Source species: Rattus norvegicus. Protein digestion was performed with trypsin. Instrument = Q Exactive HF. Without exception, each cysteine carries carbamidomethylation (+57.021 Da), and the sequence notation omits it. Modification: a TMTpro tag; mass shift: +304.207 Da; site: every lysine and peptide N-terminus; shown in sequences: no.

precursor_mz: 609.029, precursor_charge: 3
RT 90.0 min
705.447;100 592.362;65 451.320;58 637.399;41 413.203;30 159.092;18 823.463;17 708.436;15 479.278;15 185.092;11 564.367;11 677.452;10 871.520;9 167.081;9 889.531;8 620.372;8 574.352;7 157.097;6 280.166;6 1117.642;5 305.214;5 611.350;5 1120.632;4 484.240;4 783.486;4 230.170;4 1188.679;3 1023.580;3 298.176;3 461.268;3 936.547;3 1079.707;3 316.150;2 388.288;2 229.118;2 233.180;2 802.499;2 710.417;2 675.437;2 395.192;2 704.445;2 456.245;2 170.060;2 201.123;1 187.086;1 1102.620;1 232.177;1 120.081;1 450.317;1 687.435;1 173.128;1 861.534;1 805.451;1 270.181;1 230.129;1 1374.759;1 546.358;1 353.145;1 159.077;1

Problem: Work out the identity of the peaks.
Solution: y1 +K at 451.320, y2 +W at 637.399, y3 +A at 708.436, y4 +D at 823.463, y5 +L at 936.547, y6 +S at 1023.580, y7 +P at 1120.632, b2 +SS at 479.278, b3 +L at 592.362, b4 +L at 705.447, b5 +P at 802.499, b6 +S at 889.531, b8 +LD at 1117.642, b9 +A at 1188.679, b10 +W at 1374.759, y2-NH3 at 620.372, y4-H2O at 805.451, y7-H2O at 1102.620, b2-H2O at 461.268, b3-H2O at 574.352, b4-H2O at 687.435, b6-H2O at 871.520, a3 at 564.367, a4 at 677.452, a6 at 861.534, internal-PS-CO at 157.097, internal-PS-H2O at 167.081, internal-SL-CO at 173.128, internal-PS at 185.092, internal-SL at 201.123, internal-LD at 229.118, internal-LPS-H2O at 280.166, internal-LPS at 298.176, internal-SLD at 316.150, internal-PSLD at 413.203, internal-PSLDA at 484.240, W immonium at 159.092, cleaved tag at 305.214

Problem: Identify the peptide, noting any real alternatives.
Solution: SSLLPSLDAWK (99%)

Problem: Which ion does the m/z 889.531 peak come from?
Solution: The peak at m/z 889.531 belongs to b6, i.e. the first 6 residues (SSLLPS), charge 1+.